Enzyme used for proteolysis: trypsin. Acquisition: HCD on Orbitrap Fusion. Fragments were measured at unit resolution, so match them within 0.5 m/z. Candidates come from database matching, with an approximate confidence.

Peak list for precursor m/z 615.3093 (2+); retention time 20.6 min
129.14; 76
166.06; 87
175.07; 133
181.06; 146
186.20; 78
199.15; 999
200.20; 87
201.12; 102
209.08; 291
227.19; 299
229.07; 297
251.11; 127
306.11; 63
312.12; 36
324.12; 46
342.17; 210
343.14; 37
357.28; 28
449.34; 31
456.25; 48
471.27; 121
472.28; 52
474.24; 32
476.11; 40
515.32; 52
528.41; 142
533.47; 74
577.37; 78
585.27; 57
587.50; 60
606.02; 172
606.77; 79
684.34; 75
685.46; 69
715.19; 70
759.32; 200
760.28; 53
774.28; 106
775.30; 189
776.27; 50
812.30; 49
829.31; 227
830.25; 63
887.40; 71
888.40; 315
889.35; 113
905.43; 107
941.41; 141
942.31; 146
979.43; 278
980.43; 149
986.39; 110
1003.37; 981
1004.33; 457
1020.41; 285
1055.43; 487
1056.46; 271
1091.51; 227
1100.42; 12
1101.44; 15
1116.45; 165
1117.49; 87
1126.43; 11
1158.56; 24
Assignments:
* 175.07 = y2
* 199.15 = a2
* 209.08 = b2-H2O
* 227.19 = b2
* 324.12 = b3-H2O
* 342.17 = b3
* 471.27 = b4
* 472.28 = b4 isotope
* 528.41 = b10++ or b5
* 759.32 = y8
* 760.28 = y8 isotope
* 812.30 = b8
* 888.40 = y9
* 889.35 = y9 isotope
* 941.41 = b9
* 986.39 = y10-NH3
* 1003.37 = y10
* 1004.33 = y10 isotope
* 1055.43 = b10
* 1056.46 = b10 isotope
* 1116.45 = y11
* 1117.49 = y11 isotope
Candidate: LLDEGRAGENVG
Posterior probability: 99%
Alternatives: none
Calculated monoisotopic mass: 1228.6048 Da | Precursor mass error: -0.6 ppm | Share of listed intensity explained: 59% | Backbone bonds with an ion: 7 of 11 | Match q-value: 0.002 | Measured neutral mass: 1228.604 Da